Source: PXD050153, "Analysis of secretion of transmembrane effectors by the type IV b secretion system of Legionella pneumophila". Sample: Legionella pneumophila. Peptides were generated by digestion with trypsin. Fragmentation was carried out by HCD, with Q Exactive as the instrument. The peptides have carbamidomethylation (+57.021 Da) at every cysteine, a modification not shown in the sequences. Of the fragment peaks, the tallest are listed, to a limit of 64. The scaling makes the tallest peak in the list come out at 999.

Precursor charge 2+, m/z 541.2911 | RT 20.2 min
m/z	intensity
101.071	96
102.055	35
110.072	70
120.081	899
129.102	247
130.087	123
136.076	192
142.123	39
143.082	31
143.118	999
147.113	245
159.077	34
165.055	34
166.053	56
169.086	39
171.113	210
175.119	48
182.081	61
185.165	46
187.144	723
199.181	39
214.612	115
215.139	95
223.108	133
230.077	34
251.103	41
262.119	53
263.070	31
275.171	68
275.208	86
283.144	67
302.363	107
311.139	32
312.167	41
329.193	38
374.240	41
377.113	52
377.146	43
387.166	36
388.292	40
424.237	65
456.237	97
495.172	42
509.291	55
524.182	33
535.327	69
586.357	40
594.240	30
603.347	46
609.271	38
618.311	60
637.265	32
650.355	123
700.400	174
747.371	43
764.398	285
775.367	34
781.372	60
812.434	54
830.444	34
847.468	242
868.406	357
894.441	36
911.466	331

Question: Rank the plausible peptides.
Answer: GLFNDM(+15.99)IKK
Match probability: 99%
Could also be: nothing close

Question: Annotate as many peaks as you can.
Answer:
Imm-F	120.081
y1-H2O	129.102
y1-NH3	130.087
a2	143.118
y1	147.113
b2	171.113
ND internal	230.077
FN internal	262.119
DM(+15.99) internal	263.070
y2	275.208
NDM(+15.99) internal	377.113
FND internal	377.146
y3	388.292
y7-CH4SO^2	424.237
y7^2	456.237
prec-CH4SO^2	509.291
FNDM(+15.99) internal	524.182
y4	535.327
y5-CH4SO	586.357
y5	650.355
y6-CH4SO	700.400
y6-NH3	747.371
y6	764.398
y7-CH4SO	847.468
y7-NH3	894.441
y7	911.466

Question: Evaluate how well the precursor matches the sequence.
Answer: The m/z should be 541.2892 in theory, so the error is +3.6 ppm.

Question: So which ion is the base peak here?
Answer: At m/z 143.118 the ion is a2, which denotes the first 2 residues (GL), charge 1+, minus CO.

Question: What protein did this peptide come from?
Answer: Small ribosomal subunit protein uS2 (rpsB, Q5ZUS8), residues 124 to 132.

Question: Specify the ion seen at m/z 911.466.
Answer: At m/z 911.466 the ion is y7, which denotes the last 7 residues (FNDMIKK), charge 1+.